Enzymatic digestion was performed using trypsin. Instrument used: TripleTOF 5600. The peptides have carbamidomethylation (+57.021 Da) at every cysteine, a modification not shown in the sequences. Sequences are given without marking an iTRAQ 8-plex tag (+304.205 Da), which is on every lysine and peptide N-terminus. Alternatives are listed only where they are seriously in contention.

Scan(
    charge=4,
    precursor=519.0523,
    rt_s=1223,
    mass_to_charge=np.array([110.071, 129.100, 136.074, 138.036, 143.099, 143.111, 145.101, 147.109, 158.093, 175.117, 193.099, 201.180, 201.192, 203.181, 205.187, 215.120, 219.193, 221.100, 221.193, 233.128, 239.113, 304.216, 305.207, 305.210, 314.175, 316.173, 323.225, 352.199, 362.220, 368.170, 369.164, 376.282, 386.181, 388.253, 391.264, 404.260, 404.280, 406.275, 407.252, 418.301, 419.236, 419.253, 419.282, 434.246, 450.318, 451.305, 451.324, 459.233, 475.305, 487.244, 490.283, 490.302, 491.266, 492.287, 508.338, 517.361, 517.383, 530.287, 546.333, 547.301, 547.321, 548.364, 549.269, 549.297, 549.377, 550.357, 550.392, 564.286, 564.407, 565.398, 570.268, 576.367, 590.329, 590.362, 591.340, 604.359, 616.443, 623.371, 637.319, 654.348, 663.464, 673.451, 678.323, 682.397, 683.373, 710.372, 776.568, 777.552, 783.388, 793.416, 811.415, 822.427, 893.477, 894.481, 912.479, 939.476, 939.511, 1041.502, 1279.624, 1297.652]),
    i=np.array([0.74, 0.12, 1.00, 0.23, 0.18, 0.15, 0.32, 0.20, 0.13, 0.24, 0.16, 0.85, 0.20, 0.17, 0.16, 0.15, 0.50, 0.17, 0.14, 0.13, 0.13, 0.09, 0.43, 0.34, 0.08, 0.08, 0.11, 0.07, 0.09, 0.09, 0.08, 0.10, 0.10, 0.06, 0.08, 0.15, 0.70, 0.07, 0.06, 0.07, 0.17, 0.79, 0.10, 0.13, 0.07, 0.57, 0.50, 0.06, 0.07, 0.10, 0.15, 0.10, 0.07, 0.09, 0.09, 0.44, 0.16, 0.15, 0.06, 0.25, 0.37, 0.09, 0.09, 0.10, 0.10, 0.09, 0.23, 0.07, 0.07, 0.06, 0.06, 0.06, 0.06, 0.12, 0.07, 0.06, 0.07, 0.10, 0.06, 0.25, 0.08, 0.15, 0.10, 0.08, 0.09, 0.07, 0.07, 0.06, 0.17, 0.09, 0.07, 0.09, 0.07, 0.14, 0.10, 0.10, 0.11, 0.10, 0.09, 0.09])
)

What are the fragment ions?
y1 451.32, y2 550.39, y3 663.46, y4 776.57, b1 419.25, b2 490.30, b3 547.32, b4 710.37, b5 811.42, b6 912.48, b9 1297.65, y8-NH3++ 623.37, b3-NH3 530.29, b5-H2O 793.42, b6-H2O 894.48, b9-H2O 1279.62, a1 391.26, HTL internal 352.20, imm. H 110.07, imm. Y 136.07

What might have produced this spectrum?
* NAGYTTFHTLIVK 99%

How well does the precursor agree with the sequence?
Computed m/z 519.0543, giving -3.8 ppm error.

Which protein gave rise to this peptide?
Acid phosphatase (Ahy_A09g046409, A0A445BPP0), residues 197 to 209.

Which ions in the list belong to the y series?
y1, y2, y3 and y4.